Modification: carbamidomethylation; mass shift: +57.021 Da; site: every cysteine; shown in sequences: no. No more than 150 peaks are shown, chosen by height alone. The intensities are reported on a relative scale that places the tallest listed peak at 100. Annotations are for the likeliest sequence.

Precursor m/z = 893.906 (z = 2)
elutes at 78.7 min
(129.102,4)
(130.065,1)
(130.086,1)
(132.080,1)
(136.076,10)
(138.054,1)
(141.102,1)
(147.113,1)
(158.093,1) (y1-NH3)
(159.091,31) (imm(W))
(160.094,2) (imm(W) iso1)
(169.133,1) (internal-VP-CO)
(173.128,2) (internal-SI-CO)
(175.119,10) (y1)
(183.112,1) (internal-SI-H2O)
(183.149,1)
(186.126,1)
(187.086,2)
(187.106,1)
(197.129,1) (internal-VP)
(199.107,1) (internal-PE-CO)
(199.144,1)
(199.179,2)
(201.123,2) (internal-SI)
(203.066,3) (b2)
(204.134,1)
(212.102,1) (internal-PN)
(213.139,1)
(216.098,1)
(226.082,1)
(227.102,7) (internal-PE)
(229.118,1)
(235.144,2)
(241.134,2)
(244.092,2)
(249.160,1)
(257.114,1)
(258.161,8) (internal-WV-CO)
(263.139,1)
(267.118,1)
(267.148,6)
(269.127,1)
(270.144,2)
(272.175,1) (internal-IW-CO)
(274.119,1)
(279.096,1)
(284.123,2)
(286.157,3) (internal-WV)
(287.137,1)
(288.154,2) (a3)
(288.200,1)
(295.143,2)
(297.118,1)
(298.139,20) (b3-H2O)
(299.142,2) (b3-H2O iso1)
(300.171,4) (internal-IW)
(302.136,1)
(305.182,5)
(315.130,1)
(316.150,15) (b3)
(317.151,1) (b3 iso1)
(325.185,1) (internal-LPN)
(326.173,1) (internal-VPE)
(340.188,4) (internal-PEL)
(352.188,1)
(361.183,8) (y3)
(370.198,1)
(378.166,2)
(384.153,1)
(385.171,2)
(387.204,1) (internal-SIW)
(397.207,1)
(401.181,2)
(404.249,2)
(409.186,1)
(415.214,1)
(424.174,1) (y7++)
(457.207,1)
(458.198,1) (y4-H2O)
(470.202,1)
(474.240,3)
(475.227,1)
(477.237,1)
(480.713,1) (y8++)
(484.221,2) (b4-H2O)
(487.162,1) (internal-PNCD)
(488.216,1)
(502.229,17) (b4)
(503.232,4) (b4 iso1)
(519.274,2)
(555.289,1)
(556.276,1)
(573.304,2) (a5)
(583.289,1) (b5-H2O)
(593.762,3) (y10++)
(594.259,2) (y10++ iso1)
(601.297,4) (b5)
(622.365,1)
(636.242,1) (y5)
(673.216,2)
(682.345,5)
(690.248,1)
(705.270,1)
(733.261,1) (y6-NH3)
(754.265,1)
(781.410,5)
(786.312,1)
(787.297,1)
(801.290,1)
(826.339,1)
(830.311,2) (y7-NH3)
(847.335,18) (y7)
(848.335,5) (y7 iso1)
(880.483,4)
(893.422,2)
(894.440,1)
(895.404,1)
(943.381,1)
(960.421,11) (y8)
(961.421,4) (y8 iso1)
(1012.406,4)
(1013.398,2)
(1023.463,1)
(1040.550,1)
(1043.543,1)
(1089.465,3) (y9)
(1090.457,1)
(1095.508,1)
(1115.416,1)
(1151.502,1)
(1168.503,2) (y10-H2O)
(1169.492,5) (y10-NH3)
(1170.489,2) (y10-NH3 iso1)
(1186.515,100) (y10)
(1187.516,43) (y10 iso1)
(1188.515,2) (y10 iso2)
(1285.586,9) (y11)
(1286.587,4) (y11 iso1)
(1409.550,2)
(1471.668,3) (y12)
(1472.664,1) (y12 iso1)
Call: DSIWVPELPNCDADR, probability 99%
Mods: only the fixed ones
Molecular formula: C76H115N21O27S
Calculated mass: 1785.7992 Da
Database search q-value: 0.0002
Order not shown by the fragments: D1-S2, P9-N10, C11-D12, A13-D14

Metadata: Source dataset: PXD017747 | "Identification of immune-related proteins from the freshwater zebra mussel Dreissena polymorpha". Origin (species): Dreissena polymorpha. Digestion was done with trypsin. MS instrument: Q Exactive HF.